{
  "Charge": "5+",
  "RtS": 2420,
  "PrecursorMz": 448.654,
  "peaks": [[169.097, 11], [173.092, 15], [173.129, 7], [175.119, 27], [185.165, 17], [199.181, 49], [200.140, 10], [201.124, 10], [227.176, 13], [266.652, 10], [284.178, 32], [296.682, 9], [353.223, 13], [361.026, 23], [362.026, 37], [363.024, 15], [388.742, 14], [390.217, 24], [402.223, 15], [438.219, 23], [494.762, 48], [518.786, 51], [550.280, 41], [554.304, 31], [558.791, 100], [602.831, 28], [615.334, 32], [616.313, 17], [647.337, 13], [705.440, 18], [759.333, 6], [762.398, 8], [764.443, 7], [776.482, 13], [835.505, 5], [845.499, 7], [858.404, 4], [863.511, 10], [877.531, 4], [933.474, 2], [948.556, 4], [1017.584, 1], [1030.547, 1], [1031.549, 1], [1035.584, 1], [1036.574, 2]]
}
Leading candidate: TAPARVPALASPAGSLPDHVRR, 90%
Monoisotopic mass: 2238.2345 Da
Share of listed intensity explained: 30%
Bonds covered: 10 of 21
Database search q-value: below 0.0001
Organism: Mus musculus
Stretches of unproven order: T1-A2, P3-A8, G14-L16, P17-D18, H19-R21
Peak annotations: 173.09 b2+, 175.12 y1+, 284.18 y4++, 390.22 y6++, 402.22 y11+++, 518.79 y9++, 554.30 y10++, 602.83 y11++, 762.40 y6-NH3+, 764.44 b8+, 877.53 b9+, 948.56 b10+, 1017.58 b11-H2O+, 1036.57 y9+

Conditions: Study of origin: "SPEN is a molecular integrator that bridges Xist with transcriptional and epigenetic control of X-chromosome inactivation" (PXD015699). Sample from Mus musculus. Sample details: material: nuclear extract; extract: GFP-trap immunoprecipitate. Enzyme used for proteolysis: trypsin. Precursors were fragmented using HCD; instrument: Q Exactive HF-X.